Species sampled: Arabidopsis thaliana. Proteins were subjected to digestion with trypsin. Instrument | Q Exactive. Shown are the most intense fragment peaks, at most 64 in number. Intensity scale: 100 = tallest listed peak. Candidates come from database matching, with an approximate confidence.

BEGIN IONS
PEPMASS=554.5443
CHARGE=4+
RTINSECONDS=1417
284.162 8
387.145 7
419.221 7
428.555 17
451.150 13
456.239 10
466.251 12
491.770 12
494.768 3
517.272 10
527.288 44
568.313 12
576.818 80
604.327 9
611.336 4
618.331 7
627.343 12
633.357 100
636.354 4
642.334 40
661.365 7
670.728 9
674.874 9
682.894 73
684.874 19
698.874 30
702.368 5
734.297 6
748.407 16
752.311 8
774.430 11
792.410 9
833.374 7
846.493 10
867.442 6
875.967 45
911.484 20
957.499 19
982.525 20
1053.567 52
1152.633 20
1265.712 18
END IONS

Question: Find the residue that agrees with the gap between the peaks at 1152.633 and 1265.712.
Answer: They sit 113.079 apart, and that matches leucine or isoleucine (L/I) (residue mass 113.084).

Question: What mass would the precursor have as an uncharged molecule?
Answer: Using (m/z − 1.00728) × 4, the mass is 2214.148 Da.

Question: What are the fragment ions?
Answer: 517.272 is y4, 618.331 is y5, 774.430 is y6, 911.484 is y7, 982.525 is y8, 491.770 is y8^2+, 1053.567 is y9, 527.288 is y9^2+, 1152.633 is y10, 576.818 is y10^2+, 1265.712 is y11, 633.357 is y11^2+, 682.894 is y12^2+, 875.967 is y16^2+, 957.499 is y17^2+, 752.311 is b7, 568.313 is y10-17^2+, 867.442 is y16-17^2+, 284.162 is b3-18, 734.297 is b7-18, 833.374 is b8-18, 466.251 is int(AHRT)

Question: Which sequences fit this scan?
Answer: TSLYGDDVVIVAAHRTPLC(cam)K
Estimated confidence: high, 99%

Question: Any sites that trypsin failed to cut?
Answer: 1, C-terminal to R15.

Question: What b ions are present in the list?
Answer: b7.